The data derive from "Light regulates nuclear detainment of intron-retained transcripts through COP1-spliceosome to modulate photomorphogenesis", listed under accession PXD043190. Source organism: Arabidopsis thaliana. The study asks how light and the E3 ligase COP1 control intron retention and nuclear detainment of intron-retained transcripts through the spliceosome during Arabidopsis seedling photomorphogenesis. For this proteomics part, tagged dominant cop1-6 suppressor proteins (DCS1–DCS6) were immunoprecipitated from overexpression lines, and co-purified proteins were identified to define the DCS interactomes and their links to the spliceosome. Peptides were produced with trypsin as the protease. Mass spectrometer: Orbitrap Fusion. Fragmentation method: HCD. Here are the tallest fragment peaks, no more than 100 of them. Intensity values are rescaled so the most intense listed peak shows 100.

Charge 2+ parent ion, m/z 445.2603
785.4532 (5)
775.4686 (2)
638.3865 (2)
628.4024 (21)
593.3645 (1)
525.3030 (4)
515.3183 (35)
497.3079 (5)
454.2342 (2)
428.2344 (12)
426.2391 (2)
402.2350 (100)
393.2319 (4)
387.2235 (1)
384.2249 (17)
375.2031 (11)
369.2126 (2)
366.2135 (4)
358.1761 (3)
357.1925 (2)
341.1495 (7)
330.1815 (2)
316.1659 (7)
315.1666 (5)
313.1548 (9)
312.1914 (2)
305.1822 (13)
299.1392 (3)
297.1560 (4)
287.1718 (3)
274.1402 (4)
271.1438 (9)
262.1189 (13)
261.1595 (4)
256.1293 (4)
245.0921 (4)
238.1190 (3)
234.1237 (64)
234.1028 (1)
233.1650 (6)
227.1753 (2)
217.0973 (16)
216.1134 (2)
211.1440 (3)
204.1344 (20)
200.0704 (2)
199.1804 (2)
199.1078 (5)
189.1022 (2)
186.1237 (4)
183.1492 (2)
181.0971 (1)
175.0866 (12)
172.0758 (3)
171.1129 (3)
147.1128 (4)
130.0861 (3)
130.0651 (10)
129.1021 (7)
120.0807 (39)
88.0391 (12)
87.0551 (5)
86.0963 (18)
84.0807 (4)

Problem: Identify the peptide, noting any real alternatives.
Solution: NFLLPTGK (prob. 99%)

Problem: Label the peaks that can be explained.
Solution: imm. K-NH3 (84.0807), imm. L/I (86.0963), a1 (87.0551), imm. F (120.0807), y1-H2O (129.1021), y1-NH3 (130.0861), y1 (147.1128), int PT-CO (171.1129), int PT-H2O (181.0971), int LP-CO (183.1492), y2-H2O (186.1237), int PT (199.1078), int LL-CO (199.1804), y2 (204.1344), int LP (211.1440), int LL (227.1753), int FL-CO (233.1650), a2 (234.1237), int PTG-H2O (238.1190), b2-NH3 (245.0921), int PTG (256.1293), int FL (261.1595), b2 (262.1189), y3-H2O (287.1718), y3 (305.1822), int LPT (312.1914), b3-H2O (357.1925), b3-NH3 (358.1761), int LPTG (369.2126), b3 (375.2031), y4-H2O (384.2249), y4 (402.2350), y5-H2O (497.3079), y5 (515.3183), y6 (628.4024), y7 (775.4686)